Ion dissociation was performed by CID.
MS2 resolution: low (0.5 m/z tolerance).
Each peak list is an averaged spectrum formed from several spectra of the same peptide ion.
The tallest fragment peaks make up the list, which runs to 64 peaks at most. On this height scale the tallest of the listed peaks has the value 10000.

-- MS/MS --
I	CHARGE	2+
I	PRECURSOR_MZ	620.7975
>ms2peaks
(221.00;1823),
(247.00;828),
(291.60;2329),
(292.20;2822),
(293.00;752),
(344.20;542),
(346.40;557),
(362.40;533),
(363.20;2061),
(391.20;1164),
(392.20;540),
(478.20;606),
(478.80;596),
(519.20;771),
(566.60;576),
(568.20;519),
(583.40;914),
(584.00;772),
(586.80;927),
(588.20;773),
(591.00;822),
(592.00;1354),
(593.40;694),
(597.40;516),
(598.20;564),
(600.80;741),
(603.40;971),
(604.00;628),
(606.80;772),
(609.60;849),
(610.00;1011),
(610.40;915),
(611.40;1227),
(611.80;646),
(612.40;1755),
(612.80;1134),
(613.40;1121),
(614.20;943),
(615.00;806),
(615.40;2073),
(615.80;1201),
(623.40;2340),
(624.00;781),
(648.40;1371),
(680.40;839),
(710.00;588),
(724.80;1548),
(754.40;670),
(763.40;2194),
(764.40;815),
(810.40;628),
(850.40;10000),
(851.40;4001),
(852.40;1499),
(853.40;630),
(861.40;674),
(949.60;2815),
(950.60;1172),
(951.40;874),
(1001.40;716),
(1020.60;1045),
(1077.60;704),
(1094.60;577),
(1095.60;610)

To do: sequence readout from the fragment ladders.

For the precursor at m/z 620.7975 in charge state 2+, the neutral mass is 1239.580 Da.

y series | from C-terminus | start H2O + H+ (19.018):
y ion 648.40: +629.38 = a gap that this step does not resolve
y ion 763.40: +115.00 = D
y ion 850.40: +87.00 = S
y ion 949.60: +99.20 = V
y ion 1020.60: +71.00 = A
y ion 1077.60: +57.00 = G
From the last y ion to the intact peptide (MH+): 162.99 = Y

Start at 1.007 (a proton) and follow the b series from the N-terminus:
b2 221.00: +219.99 = tentatively G + Y, order unknown
b3 292.20: +71.20 = A
b4 391.20: +99.00 = V
b5 478.20: +87.00 = S
b6 593.40: +115.20 = D
b ion 1094.60: +501.20 = a gap that this step does not resolve
Last b ion to MH+ minus water: 127.98 = K/Q

These steps get as far as YGAVSD(501.20 Da)(K/Q), leaving the gaps open.

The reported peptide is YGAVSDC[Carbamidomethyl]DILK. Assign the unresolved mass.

C[Carbamidomethyl]DIL accounts for the 501.20 gap (calc. 501.226).
Calculated mass 1239.581 Da; observed 1239.580 Da.

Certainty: secure
Fragment assignments: 648.40 -> y5, 763.40 -> y6, 850.40 -> y7, 949.60 -> y8, 1020.60 -> y9, 1077.60 -> y10, 221.00 -> b2, 292.20 -> b3, 391.20 -> b4, 478.20 -> b5, 593.40 -> b6, 1094.60 -> b10, 363.20 -> a4, 611.80 -> parent-H2O²⁺, 764.40 -> y6 isotope, 851.40 -> y7 isotope, 950.60 -> y8 isotope